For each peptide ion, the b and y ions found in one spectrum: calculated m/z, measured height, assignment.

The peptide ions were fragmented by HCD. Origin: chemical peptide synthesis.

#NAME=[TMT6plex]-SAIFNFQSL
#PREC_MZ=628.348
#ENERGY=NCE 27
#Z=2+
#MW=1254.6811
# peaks
- 132.102 | 7 y1
- 219.134 | 39 y2
- 347.193 | 9 y3
- 388.239 | 6 b2
- 494.261 | 3 y4
- 501.323 | 66 b3
- 648.392 | 40 b4
- 762.435 | 100 b5
- 909.503 | 43 b6
- 1037.562 | 23 b7

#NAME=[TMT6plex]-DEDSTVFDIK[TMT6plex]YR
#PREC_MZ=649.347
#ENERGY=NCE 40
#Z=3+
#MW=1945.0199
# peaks
- 175.119 | 100 y1
- 338.182 | 14 y2
- 345.197 | 59 b1
- 404.766 | 58 y4++
- 462.279 | 5 y5++
- 474.240 | 14 b2
- 585.348 | 3 y7++
- 589.267 | 48 b3
- 676.299 | 20 b4
- 679.388 | 15 y9++
- 695.440 | 5 y3
- 777.346 | 29 b5
- 801.422 | 3 y11++
- 876.415 | 10 b6
- 886.461 | 5 b11++
- 923.551 | 6 y5
- 1138.510 | 12 b8
- 1169.688 | 4 y7

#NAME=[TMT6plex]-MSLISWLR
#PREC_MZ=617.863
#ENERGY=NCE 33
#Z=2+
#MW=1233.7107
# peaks
- 175.119 | 100 y1
- 288.203 | 9 y2
- 361.211 | 37 b1
- 448.243 | 13 b2
- 474.282 | 5 y3
- 561.327 | 40 b3
- 674.411 | 56 b4
- 761.443 | 52 b5
- 787.482 | 9 y6
- 874.515 | 35 y7
- 947.522 | 26 b6
- 1060.606 | 24 b7

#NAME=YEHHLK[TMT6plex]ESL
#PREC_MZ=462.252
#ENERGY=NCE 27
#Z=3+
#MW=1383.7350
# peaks
- 110.071 | 15 imm H
- 132.102 | 31 y1
- 219.134 | 25 y2
- 293.113 | 24 b2
- 478.292 | 35 y6++
- 519.290 | 30 b6++
- 546.822 | 100 y7++
- 583.811 | 31 b7++
- 611.343 | 55 y8++
- 818.518 | 15 y5

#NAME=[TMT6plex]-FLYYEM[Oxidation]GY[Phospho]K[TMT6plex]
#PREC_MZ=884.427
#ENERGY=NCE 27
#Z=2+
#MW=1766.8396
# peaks
- 376.276 | 27 y1
- 377.239 | 81 b1
- 490.323 | 100 b2
- 619.305 | 6 y2
- 639.769 | 3 y7++
- 653.386 | 87 b3
- 676.327 | 42 y3
- 696.311 | 6 y8++
- 816.449 | 52 b4
- 823.362 | 34 y4
- 945.492 | 54 b5
- 952.405 | 19 y5
- 1092.527 | 11 b6
- 1115.468 | 40 y6
- 1278.531 | 29 y7
- 1391.616 | 21 y8
- 1392.578 | 20 b8

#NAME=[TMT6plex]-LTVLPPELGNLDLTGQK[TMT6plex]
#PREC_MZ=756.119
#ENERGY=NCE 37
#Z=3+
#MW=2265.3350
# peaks
- 343.254 | 17 b1
- 376.276 | 24 y1
- 444.302 | 9 b2
- 504.334 | 9 y2
- 543.370 | 36 b3
- 561.356 | 40 y3
- 656.454 | 100 b4
- 662.403 | 33 y4
- 753.507 | 3 b5
- 775.488 | 14 y5
- 805.951 | 2 y13++
- 890.514 | 22 y6
- 979.603 | 19 b7
- 1003.599 | 4 y7
- 1092.687 | 3 b8
- 1117.641 | 2 y8
- 1149.708 | 2 b9
- 1174.663 | 4 y9
- 1263.751 | 2 b10
- 1491.862 | 1 b12

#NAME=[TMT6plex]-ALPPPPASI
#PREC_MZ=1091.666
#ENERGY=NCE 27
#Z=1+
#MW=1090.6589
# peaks
- 301.207 | 3 b1
- 414.291 | 21 b2
- 484.277 | 13 y5
- 511.344 | 13 b3
- 581.329 | 15 y6
- 608.397 | 2 b4
- 678.382 | 100 y7
- 791.466 | 3 y8
- 873.540 | 2 b7
- 960.572 | 2 b8